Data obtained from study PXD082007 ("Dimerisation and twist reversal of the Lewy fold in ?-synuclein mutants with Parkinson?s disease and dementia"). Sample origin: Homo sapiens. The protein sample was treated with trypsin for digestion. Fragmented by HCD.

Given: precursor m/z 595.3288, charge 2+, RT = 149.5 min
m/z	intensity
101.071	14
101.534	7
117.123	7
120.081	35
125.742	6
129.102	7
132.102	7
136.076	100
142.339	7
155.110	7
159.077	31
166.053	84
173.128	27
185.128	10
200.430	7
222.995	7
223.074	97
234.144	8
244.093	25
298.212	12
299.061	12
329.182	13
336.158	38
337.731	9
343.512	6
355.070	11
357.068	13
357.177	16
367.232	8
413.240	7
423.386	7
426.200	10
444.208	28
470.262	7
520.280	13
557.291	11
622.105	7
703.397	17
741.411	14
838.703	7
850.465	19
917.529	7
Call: SLQDIIAILGM[Oxidation]
Estimated confidence: 99%
Modified residues: oxidation on M11; Mass error: +0.5 ppm; Intensity explained: 58%
Labelled peaks: [(101.071, "immonium Q"), (159.077, "y2-CH4SO"), (166.053, "y1"), (173.128, "a2"), (185.128, "IA internal"), (223.074, "y2"), (244.093, "QD internal"), (298.212, "IIA internal"), (329.182, "b3"), (336.158, "y3"), (357.177, "LQD internal"), (413.240, "DIIA internal"), (426.200, "b4-H2O"), (444.208, "b4"), (470.262, "LQDI internal"), (520.280, "y5"), (557.291, "b5"), (741.411, "b7")]